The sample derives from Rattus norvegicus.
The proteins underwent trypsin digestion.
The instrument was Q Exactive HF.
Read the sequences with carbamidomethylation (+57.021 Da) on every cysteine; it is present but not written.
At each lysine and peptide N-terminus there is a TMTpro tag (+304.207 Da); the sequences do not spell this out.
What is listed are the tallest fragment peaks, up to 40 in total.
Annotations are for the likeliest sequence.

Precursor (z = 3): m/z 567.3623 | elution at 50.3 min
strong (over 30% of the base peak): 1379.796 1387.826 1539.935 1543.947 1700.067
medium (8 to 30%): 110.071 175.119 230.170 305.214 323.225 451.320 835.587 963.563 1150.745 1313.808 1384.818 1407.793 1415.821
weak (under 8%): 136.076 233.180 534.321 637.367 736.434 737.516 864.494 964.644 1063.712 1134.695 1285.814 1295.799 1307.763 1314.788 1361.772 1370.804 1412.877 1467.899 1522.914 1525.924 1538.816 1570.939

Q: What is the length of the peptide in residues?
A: 9 residues long.

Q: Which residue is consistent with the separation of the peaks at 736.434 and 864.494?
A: A gap of 128.060 fits glutamine (Q), residue mass 128.059.

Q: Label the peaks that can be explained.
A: y1 = 175.119, y5 = 637.367, y6 = 736.434, y7 = 864.494, y8 = 963.563, b1 = 737.516, b3 = 964.644, b4 = 1063.712, b5 = 1150.745, b6 = 1313.808, b7 = 1412.877, b6-H2O = 1295.799, a6 = 1285.814, parent = 1700.067, immonium Y = 136.076, intact tag = 305.214

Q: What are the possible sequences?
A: KVQVSYVIR
P(correct): 99%
Other contenders: none found